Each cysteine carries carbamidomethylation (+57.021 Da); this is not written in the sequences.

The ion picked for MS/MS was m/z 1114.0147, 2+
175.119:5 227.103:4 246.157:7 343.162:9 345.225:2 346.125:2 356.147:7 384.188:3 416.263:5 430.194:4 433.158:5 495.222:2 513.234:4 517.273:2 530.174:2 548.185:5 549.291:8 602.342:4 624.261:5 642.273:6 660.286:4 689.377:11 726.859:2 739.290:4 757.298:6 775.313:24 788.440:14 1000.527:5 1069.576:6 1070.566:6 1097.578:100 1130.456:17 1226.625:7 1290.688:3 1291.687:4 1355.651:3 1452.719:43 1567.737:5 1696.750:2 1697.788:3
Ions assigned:
175.119: y1
246.157: y2
345.225: y3
416.263: y4
602.342: y5
689.377: y6
788.440: y7
1000.527: y9
1097.578: y10
549.291: y10++
1226.625: y11
1355.651: y12
1452.719: y13
726.859: y13++
1567.737: y14
343.162: b4
430.194: b5
660.286: b7
775.313: b8
1130.456: b11
513.234: b6-H2O
642.273: b7-H2O
757.298: b8-H2O
227.103: PE internal
346.125: TED internal
356.147: PEE internal
433.158: DSTE internal
Top hit: AGVDSTEDPEEPPDVSWAVAR (0.99)
PTMs: none | Molecular formula: C95H143N25O37 | Precursor mass error: +3.2 ppm | Matched intensity: 87% | Cleavages seen: 15 of 20 | Organism: Homo sapiens

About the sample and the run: Derived from Homo sapiens. These are HCD spectra.